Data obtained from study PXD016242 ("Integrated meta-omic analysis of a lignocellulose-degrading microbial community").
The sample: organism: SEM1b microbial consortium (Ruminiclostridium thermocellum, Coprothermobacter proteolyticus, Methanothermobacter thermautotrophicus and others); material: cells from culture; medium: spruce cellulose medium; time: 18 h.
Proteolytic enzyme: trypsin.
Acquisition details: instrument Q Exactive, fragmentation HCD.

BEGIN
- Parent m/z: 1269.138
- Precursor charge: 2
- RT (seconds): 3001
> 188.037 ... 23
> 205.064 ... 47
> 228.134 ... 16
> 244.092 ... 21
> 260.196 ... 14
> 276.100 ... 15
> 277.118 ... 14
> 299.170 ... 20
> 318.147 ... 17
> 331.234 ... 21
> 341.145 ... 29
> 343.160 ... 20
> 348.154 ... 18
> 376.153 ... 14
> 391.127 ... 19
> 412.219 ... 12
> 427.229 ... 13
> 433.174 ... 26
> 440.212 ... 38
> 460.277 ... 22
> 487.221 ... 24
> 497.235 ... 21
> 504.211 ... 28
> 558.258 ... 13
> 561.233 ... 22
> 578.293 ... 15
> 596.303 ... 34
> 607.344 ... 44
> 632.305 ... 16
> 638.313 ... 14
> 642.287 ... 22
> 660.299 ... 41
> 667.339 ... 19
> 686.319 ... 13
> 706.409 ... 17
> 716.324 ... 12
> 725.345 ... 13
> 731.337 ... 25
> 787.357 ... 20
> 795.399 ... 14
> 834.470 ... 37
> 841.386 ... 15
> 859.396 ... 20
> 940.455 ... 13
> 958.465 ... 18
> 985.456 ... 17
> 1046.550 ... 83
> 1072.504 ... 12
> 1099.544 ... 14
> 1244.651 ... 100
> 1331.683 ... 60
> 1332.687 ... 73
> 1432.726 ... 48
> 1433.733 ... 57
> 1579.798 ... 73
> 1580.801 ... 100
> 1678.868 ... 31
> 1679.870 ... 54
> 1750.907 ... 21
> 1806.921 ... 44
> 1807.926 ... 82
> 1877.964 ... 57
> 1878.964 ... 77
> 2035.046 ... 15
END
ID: GM[Oxidation]LDAGVAGAVFTSPTPDQVFEAIK
Confidence: high, 99%
Molecular formula: C113H177N27O37S
Matched intensity: 87%
Bond coverage: 19 of 24
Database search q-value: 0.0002
Protein's organism: Tepidanaerobacter acetatoxydans
Measured neutral mass: 2536.261 Da
Fragment ions:
b2	205.064
internal QV	228.134
internal DQ	244.092
y2	260.196
internal FE	277.118
internal AGVA	299.170
b3	318.147
y3	331.234
internal PDQ	341.145
internal DQV	343.160
internal FEA	348.154
internal M[Oxidation]LD	376.153
b4	433.174
b5-CH4SO	440.212
y4	460.277
b6-CH4SO	497.235
b5	504.211
b6	561.233
b7-CH4SO	596.303
y5	607.344
a7	632.305
internal PTPDQV	638.313
b7-H2O	642.287
b7	660.299
b8-CH4SO	667.339
y6	706.409
internal PDQVFE	716.324
b8	731.337
b10-CH4SO	795.399
y7	834.470
b10-H2O	841.386
b10	859.396
b11-H2O	940.455
b11	958.465
y9	1046.550
y11	1244.651
y12	1331.683
y12 iso1	1332.687
y13	1432.726
y13 iso1	1433.733
y14	1579.798
y14 iso1	1580.801
y15	1678.868
y15 iso1	1679.870
y17	1806.921
y17 iso1	1807.926
y18	1877.964
y18 iso1	1878.964